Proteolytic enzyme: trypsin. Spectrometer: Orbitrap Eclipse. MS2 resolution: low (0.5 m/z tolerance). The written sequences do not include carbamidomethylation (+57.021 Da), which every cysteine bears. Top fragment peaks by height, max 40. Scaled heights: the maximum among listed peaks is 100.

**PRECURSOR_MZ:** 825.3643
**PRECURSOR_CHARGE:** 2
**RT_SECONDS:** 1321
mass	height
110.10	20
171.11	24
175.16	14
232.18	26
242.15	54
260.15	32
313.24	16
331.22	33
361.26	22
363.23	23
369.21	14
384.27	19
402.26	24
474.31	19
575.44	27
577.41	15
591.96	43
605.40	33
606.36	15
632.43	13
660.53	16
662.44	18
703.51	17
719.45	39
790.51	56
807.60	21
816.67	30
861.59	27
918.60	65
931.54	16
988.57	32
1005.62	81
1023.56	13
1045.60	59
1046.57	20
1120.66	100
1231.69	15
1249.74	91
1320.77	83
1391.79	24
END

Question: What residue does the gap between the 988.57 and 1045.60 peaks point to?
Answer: With a residue mass of 57.02, glycine (G) matches the gap of 57.03.

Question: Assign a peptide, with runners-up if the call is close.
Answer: [-17.0265]-QAGEVHGPGDSPGDTSR
Match confidence: 0.99

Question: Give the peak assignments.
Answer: 1045.60: y11; 591.96: y12++; 719.45: y7; 605.40: b6; 988.57: y10; 816.67: prec-H2O++; 363.23: y3; 1046.57: y11 isotope; 110.10: H immonium; 662.44: b7; 931.54: b10; 606.36: b6 isotope; 577.41: a6; 175.16: y1; 369.21: b4; 632.43: y6

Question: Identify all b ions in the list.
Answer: b4, b6, b7 and b10.